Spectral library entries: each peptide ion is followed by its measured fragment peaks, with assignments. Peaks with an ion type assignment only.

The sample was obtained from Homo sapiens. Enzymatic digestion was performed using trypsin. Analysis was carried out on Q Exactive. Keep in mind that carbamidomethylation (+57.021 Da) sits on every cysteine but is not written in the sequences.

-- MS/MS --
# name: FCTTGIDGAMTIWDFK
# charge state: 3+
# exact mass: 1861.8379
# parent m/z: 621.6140
m/e|Abund|Annotation
159.0739|214|TG internal
294.1791|999|y2
308.1037|262|b2
409.2084|322|y3
595.2831|481|y4
708.3693|298|y5
809.4149|847|y6
852.3456|206|b8
940.4553|299|y7
ID confidence: 99%

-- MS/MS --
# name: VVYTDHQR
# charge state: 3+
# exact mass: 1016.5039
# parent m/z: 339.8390
m/e|Abund|Annotation
72.0810|999|immonium V
74.0602|28|immonium T
84.0442|18|immonium Q-17
88.0392|19|immonium D
110.0707|76|immonium H
112.0866|13|immonium R-17
136.0744|375|immonium Y
171.1481|521|a2
175.1180|74|y1
199.1421|127|b2
220.6202|32|y3^2
235.1422|131|VY-28 internal
237.1214|89|YT-28 internal
247.1056|14|YT-18 internal
263.1373|40|VY internal
265.1164|46|YT internal
278.1333|29|y4^2
303.1752|59|y2
319.6519|21|y5-18^2
328.6568|90|y5^2
401.1816|38|y6-18^2
401.6773|31|y6-17^2
410.1878|342|y6^2
440.2331|121|y3
450.7182|19|y7-18^2
459.7215|93|y7^2
555.2581|144|y4
656.3054|194|y5
819.3726|18|y6
ID confidence: 99%

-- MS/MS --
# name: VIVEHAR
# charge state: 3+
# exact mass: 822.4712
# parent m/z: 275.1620
m/e|Abund|Annotation
72.0811|999|immonium V
86.0964|508|immonium L/I
102.0545|10|immonium E
110.0707|25|immonium H
175.1181|42|y1
185.1638|363|a2
192.1099|135|y3^2
201.1214|79|VE-28 internal
213.1578|96|b2
229.1162|48|VE internal
246.1543|49|y2
247.6255|72|y4-18^2
256.6307|56|y4^2
306.1645|332|y5^2
362.7061|166|y6^2
383.2120|175|y3
494.2425|17|y4-18
512.2525|255|y4
611.3208|61|y5
ID confidence: 99%

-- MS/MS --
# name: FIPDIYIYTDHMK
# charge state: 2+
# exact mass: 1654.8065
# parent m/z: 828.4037
m/e|Abund|Annotation
120.0801|254|immonium F
129.1009|18|y1-18
136.0741|50|immonium Y
147.1115|31|y1
185.0907|40|PD-28 internal
213.0851|270|PD internal
233.1632|467|a2
261.1581|146|b2
269.1051|13|HM internal
278.1527|17|y2
326.1692|210|IPD internal
415.2099|47|y3
473.2357|17|b4
489.2299|107|PDIY internal
530.2371|41|y4
558.3212|12|a5
586.3195|19|b5
592.2939|13|y9^2
602.3140|63|PDIYI internal
631.2833|69|y5
689.3279|46|y11-18^2
698.3289|999|y11^2
794.3448|206|y6
907.4269|195|y7
1070.4885|278|y8
1183.5664|79|y9
1298.5995|49|y10
1395.6464|309|y11
ID confidence: 99%

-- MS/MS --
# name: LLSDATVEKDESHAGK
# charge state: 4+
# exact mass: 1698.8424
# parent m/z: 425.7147
m/e|Abund|Annotation
129.1013|234|y1-18
130.0854|73|y1-17
147.1116|155|y1
173.1275|365|LS-28 internal
175.0704|227|SD-28 internal
199.1786|999|a2
201.1215|193|LS internal
203.0643|467|SD internal
204.1327|85|y2
227.1736|283|b2
250.1338|61|y5^2
274.1012|104|SDA internal
275.1692|91|y3
421.2139|93|precursor-18^4
421.4639|144|precursor-18^4 13C
436.2129|67|y8^2
491.8951|741|y14^3
500.7353|94|y9^2
529.5881|112|y15^3
529.9225|133|y15^3 13C
550.2676|229|y10^2
600.7908|310|y11^2
627.3030|89|y12-18^2
636.3087|603|y12^2
693.8230|321|y13^2
737.3384|270|y14^2
743.3266|115|y7
871.4188|62|y8
1000.4589|60|y9
ID confidence: 99%